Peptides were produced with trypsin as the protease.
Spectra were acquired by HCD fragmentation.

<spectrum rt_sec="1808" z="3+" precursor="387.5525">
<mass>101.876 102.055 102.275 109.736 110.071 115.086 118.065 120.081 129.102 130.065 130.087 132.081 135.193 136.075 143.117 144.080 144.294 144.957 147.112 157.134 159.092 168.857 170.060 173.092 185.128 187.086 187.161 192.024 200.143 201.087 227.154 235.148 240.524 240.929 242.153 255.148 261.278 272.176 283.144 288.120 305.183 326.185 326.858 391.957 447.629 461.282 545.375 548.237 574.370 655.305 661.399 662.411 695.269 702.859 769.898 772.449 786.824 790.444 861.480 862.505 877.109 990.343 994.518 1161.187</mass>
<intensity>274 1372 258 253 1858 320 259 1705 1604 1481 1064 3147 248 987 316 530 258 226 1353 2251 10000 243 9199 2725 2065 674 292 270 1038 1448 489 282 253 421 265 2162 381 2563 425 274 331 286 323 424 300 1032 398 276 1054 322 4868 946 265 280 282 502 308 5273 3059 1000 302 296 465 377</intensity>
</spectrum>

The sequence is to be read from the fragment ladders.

The precursor has m/z 387.5525 and charge 3+, which gives a neutral mass of 1159.636 Da.

For the y series, read from the C-terminus and start from water plus a proton (19.018):
y1 147.112: +128.094 = K
y3 305.183: +158.071 = a mass that would fit A + S, or G + T
y4 461.282: +156.099 = R
y5 574.370: +113.088 = L/I
y6 661.399: +87.029 = S
y7 790.444: +129.045 = E
y8 861.480: +71.036 = A
Remainder from the last y ion to MH+: 299.16 = a mass that would fit L/I + W

The steps fix {299.16}AESLR{158.071}K, where a mass stands for residues that they leave open. Each L may be isoleucine.

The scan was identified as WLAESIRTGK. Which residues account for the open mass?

- WL: calculated 299.163, observed 299.16
- TG: calculated 158.069, observed 158.071
Peptide mass: 1159.635 Da (calculated).

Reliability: 99%
Ion assignments: 147.11 = y1, 305.18 = y3, 461.28 = y4, 574.37 = y5, 661.40 = y6, 790.44 = y7, 861.48 = y8, 129.10 = y1-H2O, 130.09 = y1-NH3, 272.18 = a2, 288.12 = internal AES, 102.06 = immonium E, 159.09 = immonium W